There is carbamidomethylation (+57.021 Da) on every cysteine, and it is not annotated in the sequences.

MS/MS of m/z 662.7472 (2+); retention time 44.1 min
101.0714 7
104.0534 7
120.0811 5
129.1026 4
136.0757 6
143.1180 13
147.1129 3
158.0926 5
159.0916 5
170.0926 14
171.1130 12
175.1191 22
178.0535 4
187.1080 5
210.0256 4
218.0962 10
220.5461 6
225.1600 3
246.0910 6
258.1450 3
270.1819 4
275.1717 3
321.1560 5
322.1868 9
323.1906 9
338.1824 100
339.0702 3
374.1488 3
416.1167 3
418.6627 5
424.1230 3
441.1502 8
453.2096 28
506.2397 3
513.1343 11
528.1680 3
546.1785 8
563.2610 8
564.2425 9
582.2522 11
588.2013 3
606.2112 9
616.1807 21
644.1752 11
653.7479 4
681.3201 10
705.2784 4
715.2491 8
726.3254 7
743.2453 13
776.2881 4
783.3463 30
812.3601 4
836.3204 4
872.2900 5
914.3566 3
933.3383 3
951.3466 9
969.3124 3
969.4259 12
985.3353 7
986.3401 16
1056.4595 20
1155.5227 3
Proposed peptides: {"NMQDMVEDYR with an aluminium ion in place of three protons (+23.958 Da); the site is not settled": "90%"}
Identified fragments:
101.0714 7 immonium Q
104.0534 7 immonium M
120.0811 5 ?
129.1026 4 ?
136.0757 6 immonium Y
143.1180 13 ?
147.1129 3 ?
158.0926 5 y1-NH3
159.0916 5 ?
170.0926 14 ?
171.1130 12 ?
175.1191 22 y1
178.0535 4 ?
187.1080 5 ?
210.0256 4 ?
218.0962 10 a2
220.5461 6 ?
225.1600 3 ?
246.0910 6 b2
258.1450 3 ?
270.1819 4 ?
275.1717 3 ?
321.1560 5 y2-NH3
322.1868 9 ?
323.1906 9 ?
338.1824 100 y2
339.0702 3 ?
374.1488 3 b3
416.1167 3 ?
418.6627 5 ?
424.1230 3 ?
441.1502 8 ?
453.2096 28 y3
506.2397 3 ?
513.1343 11 b4
528.1680 3 ?
546.1785 8 ?
563.2610 8 ?
564.2425 9 y4-H2O
582.2522 11 y4
588.2013 3 ?
606.2112 9 ?
616.1807 21 a5
644.1752 11 b5
653.7479 4 precursor-H2O 2+
681.3201 10 y5
705.2784 4 ?
715.2491 8 a6
726.3254 7 ?
743.2453 13 b6
776.2881 4 ?
783.3463 30 ?
812.3601 4 y6
836.3204 4 ?
872.2900 5 b7
914.3566 3 ?
933.3383 3 y7-H2O
951.3466 9 y7
969.3124 3 ?
969.4259 12 ?
985.3353 7 ?
986.3401 16 ?
1056.4595 20 ?
1155.5227 3 ?

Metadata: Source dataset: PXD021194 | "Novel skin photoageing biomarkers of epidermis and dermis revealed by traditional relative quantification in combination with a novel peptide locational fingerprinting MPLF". The material is from Homo sapiens. Sample conditions: material: skin epidermis. Protein digestion was performed with trypsin. Mass spectrometer Q Exactive, fragmentation HCD.